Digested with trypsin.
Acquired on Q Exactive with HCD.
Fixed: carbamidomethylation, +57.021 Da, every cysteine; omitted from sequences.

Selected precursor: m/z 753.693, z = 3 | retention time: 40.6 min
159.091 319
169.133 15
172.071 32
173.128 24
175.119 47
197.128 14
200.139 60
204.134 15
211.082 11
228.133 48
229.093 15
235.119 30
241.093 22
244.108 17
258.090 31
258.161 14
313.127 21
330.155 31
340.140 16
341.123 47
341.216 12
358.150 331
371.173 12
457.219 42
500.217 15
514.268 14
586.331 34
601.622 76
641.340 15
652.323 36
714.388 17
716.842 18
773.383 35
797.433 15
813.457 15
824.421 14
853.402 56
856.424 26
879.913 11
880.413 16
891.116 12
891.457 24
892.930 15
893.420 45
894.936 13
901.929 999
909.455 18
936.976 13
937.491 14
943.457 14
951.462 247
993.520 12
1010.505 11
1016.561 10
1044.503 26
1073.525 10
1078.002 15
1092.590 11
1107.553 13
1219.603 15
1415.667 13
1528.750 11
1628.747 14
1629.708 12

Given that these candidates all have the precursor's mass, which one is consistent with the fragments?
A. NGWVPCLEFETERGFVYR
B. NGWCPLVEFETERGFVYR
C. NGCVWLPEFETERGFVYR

Pick A, NGWVPCLEFETERGFVYR. How many b and y ions match? 14 for A, 10 for B and 8 for C.

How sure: 99%
Fragment ions: imm. W = 159.091, int VP-28 = 169.133, b2 = 172.071, y1 = 175.119, int VP = 197.128, int GW = 244.108, int PC = 258.090, a3 = 330.155, b3-18 = 340.140, b3-17 = 341.123, b3 = 358.150, int PCL = 371.173, b4 = 457.219, int PCLE = 500.217, y8^2 = 514.268, y5 = 641.340, y10^2 = 652.323, y11^2 = 716.842, y12^2 = 773.383, y6 = 797.433, y13^2 = 853.402, y14-18^2 = 892.930, y14-17^2 = 893.420, y14^2 = 901.929, y7-17 = 909.455, y15^2 = 951.462, y8-17 = 1010.505, y16^2 = 1044.503, y11-17 = 1415.667, y12-17 = 1528.750